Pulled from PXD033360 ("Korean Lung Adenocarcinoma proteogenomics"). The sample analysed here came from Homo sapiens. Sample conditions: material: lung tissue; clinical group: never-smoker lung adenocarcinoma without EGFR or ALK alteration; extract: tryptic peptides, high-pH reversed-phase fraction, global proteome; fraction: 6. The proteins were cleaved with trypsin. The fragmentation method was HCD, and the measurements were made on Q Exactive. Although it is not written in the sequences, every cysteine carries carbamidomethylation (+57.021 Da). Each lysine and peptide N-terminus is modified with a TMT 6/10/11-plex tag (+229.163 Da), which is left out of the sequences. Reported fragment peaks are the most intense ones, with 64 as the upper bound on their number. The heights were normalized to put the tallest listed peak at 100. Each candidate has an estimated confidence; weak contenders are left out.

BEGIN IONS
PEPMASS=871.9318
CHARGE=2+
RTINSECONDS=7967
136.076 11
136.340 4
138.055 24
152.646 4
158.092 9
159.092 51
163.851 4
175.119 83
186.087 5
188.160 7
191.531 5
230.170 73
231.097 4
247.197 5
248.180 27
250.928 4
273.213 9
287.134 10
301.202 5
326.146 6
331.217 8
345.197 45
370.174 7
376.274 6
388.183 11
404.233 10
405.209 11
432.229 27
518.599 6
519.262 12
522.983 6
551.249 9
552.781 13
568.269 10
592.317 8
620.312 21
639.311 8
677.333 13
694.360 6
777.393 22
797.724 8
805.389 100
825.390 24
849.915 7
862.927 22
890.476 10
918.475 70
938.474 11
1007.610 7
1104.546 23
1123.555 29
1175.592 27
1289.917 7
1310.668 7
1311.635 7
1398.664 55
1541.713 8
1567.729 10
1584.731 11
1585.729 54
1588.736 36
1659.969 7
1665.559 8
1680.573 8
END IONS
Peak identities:
- y1 +R, 175.12
- y3 +TE, 405.21
- y4 +Y, 568.27
- y5 +A, 639.31
- y6 +W, 825.39
- y7 +L, 938.47
- y9 +GQ, 1123.56
- y11 +ST, 1311.64
- y12 +S, 1398.66
- b1 +D, 345.20
- b2 +S, 432.23
- b3 +S, 519.26
- b4 +T, 620.31
- b5 +G, 677.33
- b6 +Q, 805.39
- b7 +L, 918.48
- b8 +W, 1104.55
- b9 +A, 1175.59
- y1-NH3, 158.09
- y2-NH3, 287.13
- y3-NH3, 388.18
- y4-NH3, 551.25
- a2, 404.23
- a4, 592.32
- a6, 777.39
- a7, 890.48
- parent-H2O++, 862.93
- internal-GQ, 186.09
- internal-TE, 231.10
- Y immonium, 136.08
- W immonium, 159.09
- intact tag, 230.17
Candidates:
1) DSSTGQLWAYTER | secure, 99%
Molecular formula: C73[13C]4H116N19[15N]O26; Precursor mass error: +0.9 ppm; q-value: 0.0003; Protein's organism: Homo sapiens; Measured neutral mass: 1741.849 Da